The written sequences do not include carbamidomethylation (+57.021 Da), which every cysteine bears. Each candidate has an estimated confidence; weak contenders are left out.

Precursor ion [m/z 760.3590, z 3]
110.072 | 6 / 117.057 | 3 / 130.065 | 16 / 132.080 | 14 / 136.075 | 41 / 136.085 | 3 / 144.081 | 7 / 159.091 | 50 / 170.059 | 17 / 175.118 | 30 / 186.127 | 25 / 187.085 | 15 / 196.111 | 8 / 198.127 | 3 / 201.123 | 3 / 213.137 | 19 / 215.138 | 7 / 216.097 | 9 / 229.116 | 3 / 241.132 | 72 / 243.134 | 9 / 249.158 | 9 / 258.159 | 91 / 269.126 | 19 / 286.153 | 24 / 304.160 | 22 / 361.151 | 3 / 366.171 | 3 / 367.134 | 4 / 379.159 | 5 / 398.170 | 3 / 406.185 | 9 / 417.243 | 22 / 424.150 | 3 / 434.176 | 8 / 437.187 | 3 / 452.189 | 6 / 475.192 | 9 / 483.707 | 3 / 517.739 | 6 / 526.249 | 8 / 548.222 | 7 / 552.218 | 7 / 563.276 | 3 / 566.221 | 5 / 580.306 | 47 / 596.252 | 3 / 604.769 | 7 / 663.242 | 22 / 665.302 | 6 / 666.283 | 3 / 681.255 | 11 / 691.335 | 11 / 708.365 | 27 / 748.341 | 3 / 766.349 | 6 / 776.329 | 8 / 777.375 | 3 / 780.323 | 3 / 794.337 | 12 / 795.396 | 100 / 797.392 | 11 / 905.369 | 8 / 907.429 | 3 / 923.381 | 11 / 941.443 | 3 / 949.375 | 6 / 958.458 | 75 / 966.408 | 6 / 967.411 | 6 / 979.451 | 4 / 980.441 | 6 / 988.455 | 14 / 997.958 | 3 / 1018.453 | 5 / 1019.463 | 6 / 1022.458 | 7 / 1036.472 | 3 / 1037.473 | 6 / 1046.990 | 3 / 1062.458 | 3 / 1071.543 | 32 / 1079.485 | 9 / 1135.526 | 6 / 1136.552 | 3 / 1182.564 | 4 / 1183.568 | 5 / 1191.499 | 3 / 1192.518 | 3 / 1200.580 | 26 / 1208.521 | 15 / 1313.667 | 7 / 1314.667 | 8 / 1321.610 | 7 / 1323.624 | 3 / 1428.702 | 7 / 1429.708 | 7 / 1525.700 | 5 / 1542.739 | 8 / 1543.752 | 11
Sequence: WVEGAGHNDIELYSQYLER
Estimated confidence: secure
Competing matches: none close
Formula: C102H147N27O33
Monoisotopic mass: 2278.0655 Da
Share of listed intensity explained: 64%
Bond coverage: 14 of 18
Protein match: Alpha/beta hydrolase domain-containing protein 17A (ABHD17A, Q96GS6)
Location: 278-296
Measured neutral mass: 2278.055 Da
Ion assignments: [(795.396, "y6"), (258.159, "a2"), (958.458, "y7"), (159.091, "Imm-W"), (580.306, "y4"), (136.075, "Imm-Y"), (1071.543, "y8"), (175.118, "y1"), (708.365, "y5"), (1200.580, "y9"), (286.153, "b2"), (417.243, "y3"), (304.160, "y2"), (1208.521, "b11"), (988.455, "b17(2+)"), (691.335, "y5-NH3"), (1543.752, "y12 13C"), (216.097, "int. SQ"), (1079.485, "b10"), (243.134, "int. IE"), (475.192, "b9-NH3(2+)"), (1314.667, "y10 13C"), (1542.739, "y12"), (1429.708, "y11 13C"), (215.138, "int. IE-CO"), (1428.702, "y11"), (1313.667, "y10"), (604.769, "b11(2+)"), (1321.610, "b12"), (110.072, "Imm-H"), (967.411, "b9 13C"), (966.408, "b9"), (949.375, "b9-NH3"), (1525.700, "y12-NH3"), (379.159, "int. YSQ"), (1183.568, "y9-NH3"), (367.134, "int. HND"), (1182.564, "y9-H2O"), (979.451, "b17-H2O(2+)"), (1191.499, "b11-NH3"), (201.123, "int. VE-CO"), (596.252, "b11-NH3(2+)"), (1046.990, "y18(2+)"), (361.151, "int. YSQ-H2O"), (229.116, "int. VE"), (483.707, "b9(2+)"), (1062.458, "b10-NH3"), (563.276, "y4-NH3")]

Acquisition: Sample origin: Homo sapiens. Dissociation method: HCD.